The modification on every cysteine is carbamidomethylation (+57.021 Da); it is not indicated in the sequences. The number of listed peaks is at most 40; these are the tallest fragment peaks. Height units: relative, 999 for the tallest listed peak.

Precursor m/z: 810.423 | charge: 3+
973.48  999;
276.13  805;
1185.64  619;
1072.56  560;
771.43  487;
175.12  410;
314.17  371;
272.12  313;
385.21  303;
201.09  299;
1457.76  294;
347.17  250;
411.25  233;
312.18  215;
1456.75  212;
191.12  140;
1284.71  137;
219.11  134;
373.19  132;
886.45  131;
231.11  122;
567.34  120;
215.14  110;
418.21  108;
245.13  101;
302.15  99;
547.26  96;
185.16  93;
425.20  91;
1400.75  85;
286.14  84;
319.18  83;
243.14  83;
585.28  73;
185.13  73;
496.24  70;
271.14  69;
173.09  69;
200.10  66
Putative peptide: GAFAAELAELGDVLVSDGFGVVHR
Confidence: 0.99
Next best: none in contention
Theoretical neutral mass: 2428.2387 Da; Intensity explained: 69%; Cleavages seen: 13 of 23; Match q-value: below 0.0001; Measured neutral mass: 2428.247 Da; Residues the ladder does not order: G1-F3, L7-D12, V15-S16, G18-F19, G20-V21
Peak assignments: {"AE-28 internal": 173.09, "y1": 175.12, "LA internal": 185.13, "AF-28 internal": 191.12, "AE internal": 201.09, "AF internal": 219.11, "AAE internal": 272.12, "b3": 276.13, "LGD internal": 286.14, "y2": 312.18, "AEL internal": 314.17, "a4": 319.18, "b4": 347.17, "AAEL internal": 385.21, "y3": 411.25, "b5": 418.21, "b6": 547.26, "y5": 567.34, "y7": 771.43, "y8": 886.45, "y10": 1072.56, "y11": 1185.64, "y12": 1284.71}

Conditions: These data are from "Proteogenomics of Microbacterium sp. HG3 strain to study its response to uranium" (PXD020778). Taxon: Microbacterium sp. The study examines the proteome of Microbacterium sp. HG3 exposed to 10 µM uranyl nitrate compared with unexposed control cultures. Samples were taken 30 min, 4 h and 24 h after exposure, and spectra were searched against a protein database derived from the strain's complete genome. The sample: strain: HG3. The protease used was trypsin. Measurements were performed with Q Exactive HF as the instrument.